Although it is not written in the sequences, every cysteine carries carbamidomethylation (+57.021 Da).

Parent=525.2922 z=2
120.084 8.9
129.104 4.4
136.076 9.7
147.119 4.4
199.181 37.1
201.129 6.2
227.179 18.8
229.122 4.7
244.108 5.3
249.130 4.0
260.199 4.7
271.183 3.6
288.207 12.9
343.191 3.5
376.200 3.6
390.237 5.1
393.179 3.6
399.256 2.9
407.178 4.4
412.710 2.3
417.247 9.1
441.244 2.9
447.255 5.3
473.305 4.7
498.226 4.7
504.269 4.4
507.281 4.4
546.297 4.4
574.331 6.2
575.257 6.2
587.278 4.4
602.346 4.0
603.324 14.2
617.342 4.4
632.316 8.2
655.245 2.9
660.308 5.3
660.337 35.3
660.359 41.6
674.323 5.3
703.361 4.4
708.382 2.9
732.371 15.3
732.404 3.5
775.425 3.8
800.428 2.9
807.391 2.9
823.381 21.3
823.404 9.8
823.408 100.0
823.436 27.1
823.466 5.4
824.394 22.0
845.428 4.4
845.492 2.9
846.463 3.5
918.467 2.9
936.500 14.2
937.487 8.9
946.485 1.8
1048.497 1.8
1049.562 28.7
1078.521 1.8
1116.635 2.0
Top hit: LIYGWELR
Confidence: 99%
Close rivals: none found
Elemental formula: C51H76N12O12
Precursor mass error: -0.7 ppm
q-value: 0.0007
Precursor neutral mass: 1048.570 Da
Interpreted peaks: immonium Y at 136.076 | a2 at 199.181 | b2 at 227.179 | int GW at 244.108 | y2 at 288.207 | b3 at 390.237 | y3 at 417.247 | b4 at 447.255 | y4 at 603.324 | y5 at 660.337 | y6 at 823.408 | y7-H2O at 918.467 | y7 at 936.500

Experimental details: This one is from Taenia hydatigena. Proteins were proteolysed with trypsin. Acquisition instrument: TripleTOF 5600.